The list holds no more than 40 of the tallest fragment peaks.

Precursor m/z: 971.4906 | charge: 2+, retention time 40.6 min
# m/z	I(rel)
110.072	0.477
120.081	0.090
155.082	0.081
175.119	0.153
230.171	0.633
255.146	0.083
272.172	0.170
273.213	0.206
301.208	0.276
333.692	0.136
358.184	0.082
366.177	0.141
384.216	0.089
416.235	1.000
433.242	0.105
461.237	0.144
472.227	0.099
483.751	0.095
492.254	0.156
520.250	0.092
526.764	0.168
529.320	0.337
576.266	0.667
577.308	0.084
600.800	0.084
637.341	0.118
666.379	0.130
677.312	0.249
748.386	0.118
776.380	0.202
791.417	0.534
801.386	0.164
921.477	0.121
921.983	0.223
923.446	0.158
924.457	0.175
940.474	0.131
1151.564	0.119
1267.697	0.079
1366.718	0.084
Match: [TMT6plex]-AC[Carbamidomethyl]DTVFK[Succinyl]PGPPGNPR
Match probability: 0.90
Formula: C82[13C]4H133N22[15N]O26S
Monoisotopic mass: 1940.9617 Da
Share of listed intensity explained: 56%
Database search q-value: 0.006
Source protein: Titin (Ttn, A2ASS6)
Location: 23538-23552
Protein's organism: Mus musculus
Measured neutral mass: 1940.967 Da
Assignments: imm(F) (120.081); internal PG (155.082); y1 (175.119); whole tag (230.171); y2-NH3 (255.146); y2 (272.172); a1 (273.213); b1 (301.208); internal PPGN (366.177); a2 (433.242); b2 (461.237); internal PGPPGN (520.250); b3 (576.266); y6 (637.341); b4 (677.312); a5 (748.386); b5 (776.380); y8 (791.417); b6 (923.446); b6+i (924.457); b7 (1151.564); y12 (1366.718)

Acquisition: The biological source of the sample is Mus musculus. Proteolysis: trypsin. Data were collected with HCD fragmentation on Q Exactive.